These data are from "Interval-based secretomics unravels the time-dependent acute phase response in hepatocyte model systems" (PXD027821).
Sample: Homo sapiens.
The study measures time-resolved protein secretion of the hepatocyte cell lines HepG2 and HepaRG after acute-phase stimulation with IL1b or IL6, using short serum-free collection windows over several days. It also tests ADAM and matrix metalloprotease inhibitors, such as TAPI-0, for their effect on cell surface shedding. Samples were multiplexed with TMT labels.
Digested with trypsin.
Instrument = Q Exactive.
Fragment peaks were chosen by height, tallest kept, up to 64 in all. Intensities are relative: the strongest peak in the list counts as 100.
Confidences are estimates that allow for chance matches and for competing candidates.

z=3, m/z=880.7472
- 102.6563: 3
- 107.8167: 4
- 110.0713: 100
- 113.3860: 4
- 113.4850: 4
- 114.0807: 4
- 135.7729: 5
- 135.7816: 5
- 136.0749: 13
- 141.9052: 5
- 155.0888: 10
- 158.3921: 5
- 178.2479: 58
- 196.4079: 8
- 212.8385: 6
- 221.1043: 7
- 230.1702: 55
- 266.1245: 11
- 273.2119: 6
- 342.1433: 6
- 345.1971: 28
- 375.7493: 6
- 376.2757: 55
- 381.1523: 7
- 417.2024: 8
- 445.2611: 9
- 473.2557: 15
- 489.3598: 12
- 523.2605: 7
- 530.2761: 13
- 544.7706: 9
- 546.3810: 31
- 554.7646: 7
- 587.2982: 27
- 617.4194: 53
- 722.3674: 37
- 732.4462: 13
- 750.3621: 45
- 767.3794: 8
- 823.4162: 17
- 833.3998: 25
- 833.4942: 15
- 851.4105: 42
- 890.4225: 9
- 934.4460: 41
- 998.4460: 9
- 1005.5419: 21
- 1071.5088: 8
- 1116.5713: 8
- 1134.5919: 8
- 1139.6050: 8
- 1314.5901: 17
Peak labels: 376.2757 (y1), 489.3598 (y2), 546.3810 (y3), 617.4194 (y4), 732.4462 (y5), 833.4942 (y6), 1005.5419 (y8), 1134.5919 (y9), 345.1971 (b1), 473.2557 (b2), 530.2761 (b3), 587.2982 (b4), 750.3621 (b5), 851.4105 (b6), 998.4460 (b7), 1116.5713 (y9-H2O), 833.3998 (b6-H2O), 934.4460 (b7-CH4SO), 1071.5088 (b8-CH4SO), 1314.5901 (b10-CH4SO), 445.2611 (a2), 722.3674 (a5), 823.4162 (a6), 266.1245 (int HQ), 381.1523 (int HQD), 110.0713 (Imm-H), 136.0749 (Imm-Y), 230.1702 (tag ion)
ID: [+229.1629]-DQGGYTM[+15.9949]HQDQEGDTDAGLK[+229.1629]
Probability correct: 99%
Modified residues: a TMT 6/10/11-plex tag on the N-terminus, oxidation on M7 and a TMT 6/10/11-plex tag on K20
Calculated mass: 2639.2175 Da
Precursor error: +0.9 ppm
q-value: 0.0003
From protein: Microtubule-associated protein tau (MAPT, P10636)
Organism: Homo sapiens
Neutral mass: 2639.220 Da